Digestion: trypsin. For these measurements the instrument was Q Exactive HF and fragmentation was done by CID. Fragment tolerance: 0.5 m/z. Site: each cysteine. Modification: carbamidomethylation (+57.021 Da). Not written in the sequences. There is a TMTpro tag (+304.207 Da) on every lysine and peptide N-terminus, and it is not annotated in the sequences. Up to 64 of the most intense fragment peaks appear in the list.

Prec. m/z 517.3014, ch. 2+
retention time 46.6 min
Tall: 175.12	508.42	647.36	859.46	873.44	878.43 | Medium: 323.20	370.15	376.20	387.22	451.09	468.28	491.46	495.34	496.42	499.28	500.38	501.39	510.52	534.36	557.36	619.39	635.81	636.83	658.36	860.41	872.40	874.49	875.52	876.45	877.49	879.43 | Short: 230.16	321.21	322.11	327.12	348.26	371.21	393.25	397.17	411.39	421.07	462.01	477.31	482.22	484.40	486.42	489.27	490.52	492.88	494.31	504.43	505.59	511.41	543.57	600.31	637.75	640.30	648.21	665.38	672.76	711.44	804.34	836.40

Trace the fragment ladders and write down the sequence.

Precursor record: m/z 517.3014 | charge 2+ | neutral mass 1032.588 Da.

y series (read from the C-terminus; start 19.018, water plus a proton):
y1 175.12: +156.10 = R
y3 387.22: +212.10 = possibly D + P, or L/I + V
y5 557.36: +170.14 = possibly A + V, or G + L/I
y6 658.36: +101.00 = T
MH+ minus the last y ion: 375.24 = A with the terminal +304.21

b ladder, starting at 1.007 for a proton, read from the N-terminus:
b1 376.20: +375.19 = A with the terminal +304.21
b2 477.31: +101.11 = T
b3 534.36: +57.05 = G
b4 647.36: +113.00 = L/I
b6 859.46: +212.10 = possibly D + P, or L/I + V
Taking water and the last b ion from MH+ leaves 156.12 = R

What the steps support is ATGL<gap 212.10>R; they leave the rest open. Leu and Ile weigh the same, so both are written L.

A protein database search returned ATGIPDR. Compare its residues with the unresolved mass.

212.10 Da is PD, whose residues add up to 212.080.
The whole peptide comes to 1032.589 Da, against 1032.588 measured.

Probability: 95%
Assigned peaks:
- 175.12: y1
- 348.26: a1
- 370.15: y3-NH3
- 371.21: y3-NH3 isotope
- 376.20: b1
- 387.22: y3
- 477.31: b2
- 482.22: y4-H2O
- 508.42: parent-H2O++
- 534.36: b3
- 557.36: y5
- 619.39: a4
- 640.30: y6-H2O
- 647.36: b4
- 648.21: b4 isotope
- 658.36: y6
- 859.46: b6
- 860.41: b6 isotope